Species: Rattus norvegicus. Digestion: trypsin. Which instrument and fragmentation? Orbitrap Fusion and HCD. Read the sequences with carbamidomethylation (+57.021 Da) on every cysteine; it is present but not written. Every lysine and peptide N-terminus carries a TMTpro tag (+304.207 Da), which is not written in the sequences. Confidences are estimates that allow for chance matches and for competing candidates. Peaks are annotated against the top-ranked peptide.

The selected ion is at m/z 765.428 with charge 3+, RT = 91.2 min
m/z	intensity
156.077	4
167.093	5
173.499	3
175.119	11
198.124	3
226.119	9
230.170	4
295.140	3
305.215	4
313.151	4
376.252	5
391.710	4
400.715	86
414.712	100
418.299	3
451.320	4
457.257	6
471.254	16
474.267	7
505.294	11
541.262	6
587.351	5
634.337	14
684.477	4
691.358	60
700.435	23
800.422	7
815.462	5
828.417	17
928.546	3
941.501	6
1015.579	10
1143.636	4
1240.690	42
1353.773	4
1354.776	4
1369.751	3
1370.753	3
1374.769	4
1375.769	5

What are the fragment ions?
175.119 is y1 +R, 474.267 is y4 +GLE, 587.351 is y5 +I, 700.435 is y6 +L, 815.462 is y7 +D, 928.546 is y8 +L, 1015.579 is y9 +S, 1143.636 is y10 +Q, 1240.690 is y11 +P, 1353.773 is y12 +I, 376.252 is b1 +A, 505.294 is b2 +E, 634.337 is b3 +E, 691.358 is b4 +G, 828.417 is b5 +H, 414.712 is b5^2, 941.501 is b6 +L, 471.254 is b6^2, 800.422 is a5, 198.124 is PQ-28 internal, 226.119 is PQ internal, 295.140 is PQS-18 internal, 313.151 is PQS internal, 541.262 is PQSLD internal, 305.215 is cleaved tag, 1354.776 is y12 iso1

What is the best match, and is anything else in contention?
AEEGHLIPQSLDLIGLER, probability 0.99